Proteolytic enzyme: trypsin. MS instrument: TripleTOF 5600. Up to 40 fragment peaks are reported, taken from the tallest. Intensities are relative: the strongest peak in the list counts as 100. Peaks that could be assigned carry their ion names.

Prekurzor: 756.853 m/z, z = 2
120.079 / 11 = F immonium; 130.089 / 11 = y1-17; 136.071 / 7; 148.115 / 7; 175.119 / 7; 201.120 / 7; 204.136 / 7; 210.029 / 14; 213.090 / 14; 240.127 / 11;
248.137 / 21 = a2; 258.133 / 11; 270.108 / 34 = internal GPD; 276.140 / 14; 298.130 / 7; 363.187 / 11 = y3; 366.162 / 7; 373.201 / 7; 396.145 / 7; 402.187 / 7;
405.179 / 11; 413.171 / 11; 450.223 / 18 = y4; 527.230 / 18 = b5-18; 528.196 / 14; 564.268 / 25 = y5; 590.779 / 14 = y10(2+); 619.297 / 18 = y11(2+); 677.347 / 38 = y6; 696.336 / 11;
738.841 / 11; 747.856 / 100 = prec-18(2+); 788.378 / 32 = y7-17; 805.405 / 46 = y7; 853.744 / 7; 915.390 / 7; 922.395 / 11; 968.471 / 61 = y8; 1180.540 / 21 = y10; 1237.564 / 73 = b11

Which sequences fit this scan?
QFGPDYQLNSSEK - near certain, 99%

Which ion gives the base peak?
m/z: 747.856 | Ion: prec-18(2+) | Description: the whole peptide after loss of water

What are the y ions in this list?
y3, y4, y5, y6, y7, y8, y10 and y11.

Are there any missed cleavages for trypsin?
Zero missed sites.

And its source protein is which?
Uncharacterized protein (A0A8D0WZD1), residues 491 to 503; the same sequence is also encoded elsewhere (other genes: 5).